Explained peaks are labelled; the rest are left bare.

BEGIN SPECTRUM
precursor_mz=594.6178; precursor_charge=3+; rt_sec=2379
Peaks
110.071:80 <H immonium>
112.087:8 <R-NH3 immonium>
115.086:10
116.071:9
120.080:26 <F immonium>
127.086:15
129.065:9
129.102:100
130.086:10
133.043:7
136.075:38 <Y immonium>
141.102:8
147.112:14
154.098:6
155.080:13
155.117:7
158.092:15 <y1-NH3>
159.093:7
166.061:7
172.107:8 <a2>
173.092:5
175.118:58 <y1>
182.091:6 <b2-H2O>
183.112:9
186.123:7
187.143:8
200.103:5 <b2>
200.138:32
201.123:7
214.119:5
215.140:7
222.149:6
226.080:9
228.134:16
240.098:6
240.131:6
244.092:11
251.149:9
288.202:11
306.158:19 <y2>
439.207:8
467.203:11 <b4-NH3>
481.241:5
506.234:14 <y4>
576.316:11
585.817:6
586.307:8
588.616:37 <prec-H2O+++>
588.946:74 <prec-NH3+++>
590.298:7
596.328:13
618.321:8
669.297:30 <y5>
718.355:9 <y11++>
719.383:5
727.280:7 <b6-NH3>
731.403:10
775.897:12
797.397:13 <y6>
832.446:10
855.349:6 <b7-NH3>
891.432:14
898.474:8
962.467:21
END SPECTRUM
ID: QAFHMEQLKYAEMR [99%]
Calculated monoisotopic mass: 1780.8389 Da
Mass error: -4.1 ppm
Explained intensity: 47%
Cleavages seen: 7 of 13
Organism: Homo sapiens
Order not fixed by the main ion series: Q1-A2, H4-L8, A11-E12

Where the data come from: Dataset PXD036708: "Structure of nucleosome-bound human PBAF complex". Biological source: Homo sapiens. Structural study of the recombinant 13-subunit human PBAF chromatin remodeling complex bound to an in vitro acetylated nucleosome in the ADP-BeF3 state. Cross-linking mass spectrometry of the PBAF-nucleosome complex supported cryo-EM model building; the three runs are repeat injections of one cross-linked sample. Experimental condition: strain: Expi293F; material: purified recombinant PBAF complex bound to acetylated nucleosome; treatment: DSS cross-linking with ADP-BeF3. The proteins had been digested by trypsin. MS2 spectra: HCD, acquired on Q Exactive.